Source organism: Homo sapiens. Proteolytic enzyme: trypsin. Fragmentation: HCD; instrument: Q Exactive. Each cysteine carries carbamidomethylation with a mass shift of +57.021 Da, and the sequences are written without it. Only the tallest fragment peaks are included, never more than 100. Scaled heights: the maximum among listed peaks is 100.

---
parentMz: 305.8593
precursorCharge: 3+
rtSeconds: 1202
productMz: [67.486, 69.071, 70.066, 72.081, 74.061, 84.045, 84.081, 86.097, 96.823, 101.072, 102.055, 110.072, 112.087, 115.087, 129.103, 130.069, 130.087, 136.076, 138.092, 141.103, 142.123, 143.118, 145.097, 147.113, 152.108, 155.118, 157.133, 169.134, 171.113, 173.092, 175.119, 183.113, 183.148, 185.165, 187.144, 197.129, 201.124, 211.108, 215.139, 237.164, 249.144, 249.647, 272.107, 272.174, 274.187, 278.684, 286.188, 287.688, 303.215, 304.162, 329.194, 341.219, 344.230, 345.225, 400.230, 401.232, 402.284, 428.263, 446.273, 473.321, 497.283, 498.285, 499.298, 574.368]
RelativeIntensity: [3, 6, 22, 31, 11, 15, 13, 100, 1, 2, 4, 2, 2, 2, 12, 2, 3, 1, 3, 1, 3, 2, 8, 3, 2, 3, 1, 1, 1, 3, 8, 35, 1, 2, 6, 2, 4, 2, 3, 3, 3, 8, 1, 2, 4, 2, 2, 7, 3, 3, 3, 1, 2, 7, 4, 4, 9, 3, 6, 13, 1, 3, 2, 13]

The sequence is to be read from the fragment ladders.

The precursor sits at m/z 305.8593 with charge 3+, so the neutral mass is 914.556 Da.

Beginning at water plus a proton (19.018), read the y ions from the C-terminus:
y1 147.113: +128.095 = K
y2 303.215: +156.102 = R
y3 402.284: +99.069 = V
y4 473.321: +71.037 = A
y5 574.368: +101.047 = T
From the last y ion up to MH+: 341.20 = an open gap

Combined: <341.20>TAVRK. These steps give only the mass of each gap.

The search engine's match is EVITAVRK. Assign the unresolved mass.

341.20 Da is EVI, whose residues add up to 341.195.
Whole peptide: calculated 914.555 Da, measured 914.556.

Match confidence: 0.99
Ions assigned:
72.081,immonium V
74.061,y1 2+
84.045,immonium E-H2O
84.081,immonium K-NH3
86.097,immonium L/I
102.055,a1
112.087,immonium R-NH3
129.103,y1-H2O
130.087,y1-NH3
143.118,internal AV-CO
145.097,internal TA-CO
147.113,y1
171.113,internal AV
173.092,internal TA
187.144,internal IT-CO
197.129,internal IT-H2O
201.124,a2
211.108,b2-H2O
215.139,internal IT
237.164,y4 2+
278.684,y5-H2O 2+
286.188,y2-NH3
287.688,y5 2+
303.215,y2
344.230,y6 2+
402.284,y3
428.263,internal TAVR
473.321,y4
574.368,y5